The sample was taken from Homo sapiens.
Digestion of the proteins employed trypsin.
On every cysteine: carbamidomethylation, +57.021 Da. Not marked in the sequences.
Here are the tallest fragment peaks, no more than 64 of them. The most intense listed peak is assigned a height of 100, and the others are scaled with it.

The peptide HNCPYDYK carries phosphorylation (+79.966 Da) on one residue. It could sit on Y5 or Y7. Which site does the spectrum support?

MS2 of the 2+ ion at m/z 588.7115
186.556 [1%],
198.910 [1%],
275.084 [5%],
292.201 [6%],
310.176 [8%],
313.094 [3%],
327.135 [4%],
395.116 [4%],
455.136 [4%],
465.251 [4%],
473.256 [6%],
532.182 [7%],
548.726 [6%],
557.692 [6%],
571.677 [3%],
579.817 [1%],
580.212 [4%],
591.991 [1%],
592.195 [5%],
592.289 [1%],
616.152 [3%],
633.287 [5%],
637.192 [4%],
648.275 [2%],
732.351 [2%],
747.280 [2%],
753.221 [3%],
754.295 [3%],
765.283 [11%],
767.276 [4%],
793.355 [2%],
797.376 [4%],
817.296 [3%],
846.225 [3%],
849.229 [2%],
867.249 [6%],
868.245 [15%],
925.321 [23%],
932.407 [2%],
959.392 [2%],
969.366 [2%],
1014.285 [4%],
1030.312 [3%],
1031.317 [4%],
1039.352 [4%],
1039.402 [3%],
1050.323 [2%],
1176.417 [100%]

The residue carrying it is Y5: HNCPY[+79.9663]DYK. y2 at 310.176 and b6 at 867.249: consistent with Y5, not with Y7.

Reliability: near certain
Fragment annotation: 310.176 (y2) | 395.116 (b3-NH3) | 747.280 (y5-H2O) | 765.283 (y5) | 849.229 (b6-H2O) | 867.249 (b6) | 925.321 (y6) | 1030.312 (b7) | 1031.317 (b7 isotope) | 1039.352 (y7) | 1176.417 (precursor)